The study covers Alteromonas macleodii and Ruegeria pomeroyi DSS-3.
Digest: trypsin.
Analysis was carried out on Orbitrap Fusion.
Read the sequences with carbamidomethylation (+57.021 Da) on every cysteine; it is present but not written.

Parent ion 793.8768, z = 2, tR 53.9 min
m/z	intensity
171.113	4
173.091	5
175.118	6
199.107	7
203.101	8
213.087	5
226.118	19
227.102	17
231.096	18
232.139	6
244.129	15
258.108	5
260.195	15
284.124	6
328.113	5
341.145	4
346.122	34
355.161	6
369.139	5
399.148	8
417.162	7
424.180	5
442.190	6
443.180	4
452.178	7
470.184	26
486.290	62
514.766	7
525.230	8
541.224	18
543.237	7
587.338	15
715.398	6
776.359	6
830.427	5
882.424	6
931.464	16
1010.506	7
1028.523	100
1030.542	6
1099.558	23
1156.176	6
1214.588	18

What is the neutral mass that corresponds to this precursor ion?
With 1.00728 as the proton mass, (m/z − 1.00728) × 2 = 1585.739 Da.

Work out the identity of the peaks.
260.20 = y2, 486.29 = y4, 587.34 = y5, 715.40 = y6, 830.43 = y7, 931.46 = y8, 1028.52 = y9, 514.77 = y9++, 1099.56 = y10, 1214.59 = y11, 244.13 = b3, 1010.51 = y9-H2O, 226.12 = b3-H2O, 355.16 = b4-H2O, 470.18 = b5-H2O, 541.22 = b6-H2O, 171.11 = int PT-CO, 173.09 = int AT, 199.11 = int PT, 203.10 = int TE-CO, 213.09 = int TE-H2O, 227.10 = int PE, 231.10 = int TE, 284.12 = int DAP, 328.11 = int TED-H2O, 346.12 = int TED, 417.16 = int ATED, 442.19 = int PTDQ, 543.24 = int PTDQT

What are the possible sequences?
{"AATEDAPTDQTPEIK": 0.99}

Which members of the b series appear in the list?
b3.

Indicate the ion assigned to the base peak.
mz=1028.523; ion=y9; description=the last 9 residues (PTDQTPEIK), charge 1+

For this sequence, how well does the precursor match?
Calculated m/z: 793.8808; error: -5.1 ppm.